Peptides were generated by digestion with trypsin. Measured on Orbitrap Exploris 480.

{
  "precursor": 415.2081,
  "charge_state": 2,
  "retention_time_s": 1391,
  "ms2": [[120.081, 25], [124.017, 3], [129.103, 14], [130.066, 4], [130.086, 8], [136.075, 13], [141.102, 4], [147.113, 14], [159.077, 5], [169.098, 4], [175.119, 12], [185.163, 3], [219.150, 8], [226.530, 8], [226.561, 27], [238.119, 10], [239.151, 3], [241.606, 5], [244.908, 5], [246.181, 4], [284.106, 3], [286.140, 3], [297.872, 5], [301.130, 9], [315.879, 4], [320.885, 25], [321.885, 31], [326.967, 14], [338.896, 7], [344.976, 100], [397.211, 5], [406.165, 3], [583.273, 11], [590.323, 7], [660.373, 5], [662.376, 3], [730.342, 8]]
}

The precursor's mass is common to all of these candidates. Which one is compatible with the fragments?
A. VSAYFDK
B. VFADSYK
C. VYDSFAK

Option: B; peptide: VFADSYK. Compare the matched b and y ions: 2 for A, 4 for B and 2 for C.

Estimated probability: 0.95
Peak labels: 120.081 is F immonium, 147.113 is y1, 129.103 is y1-H2O, 136.075 is Y immonium, 583.273 is y5, 730.342 is y6, 219.150 is a2, 130.086 is y1-NH3, 397.211 is y3